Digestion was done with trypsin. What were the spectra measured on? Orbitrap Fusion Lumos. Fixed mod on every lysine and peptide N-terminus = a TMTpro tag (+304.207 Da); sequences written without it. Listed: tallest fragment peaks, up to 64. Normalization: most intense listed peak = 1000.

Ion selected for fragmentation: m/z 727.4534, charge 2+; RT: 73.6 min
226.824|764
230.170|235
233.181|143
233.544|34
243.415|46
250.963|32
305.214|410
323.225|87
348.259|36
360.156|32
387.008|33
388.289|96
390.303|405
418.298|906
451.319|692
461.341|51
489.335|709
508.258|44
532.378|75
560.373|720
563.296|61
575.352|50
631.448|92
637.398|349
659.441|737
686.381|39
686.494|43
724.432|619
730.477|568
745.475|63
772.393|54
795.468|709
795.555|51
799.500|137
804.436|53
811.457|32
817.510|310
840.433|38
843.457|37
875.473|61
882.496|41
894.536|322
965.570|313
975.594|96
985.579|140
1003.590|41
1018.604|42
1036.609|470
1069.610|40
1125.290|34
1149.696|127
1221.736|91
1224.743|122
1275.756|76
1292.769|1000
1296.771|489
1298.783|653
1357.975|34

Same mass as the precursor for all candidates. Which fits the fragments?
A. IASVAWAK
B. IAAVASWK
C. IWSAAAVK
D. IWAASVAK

Option B. Matched b and y ions per candidate: 6 for A, 14 for B, 4 for C and 4 for D.

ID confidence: confident, 99%
Identified fragments:
451.319: y1+
637.398: y2+
724.432: y3+
795.468: y4+
894.536: y5+
965.570: y6+
1036.609: y7+
418.298: b1+
489.335: b2+
560.373: b3+
659.441: b4+
730.477: b5+
817.510: b6+
1003.590: b7+
1018.604: y7-H2O+
799.500: b6-H2O+
985.579: b7-H2O+
390.303: a1+
461.341: a2+
532.378: a3+
631.448: a4+
975.594: a7+
305.214: whole tag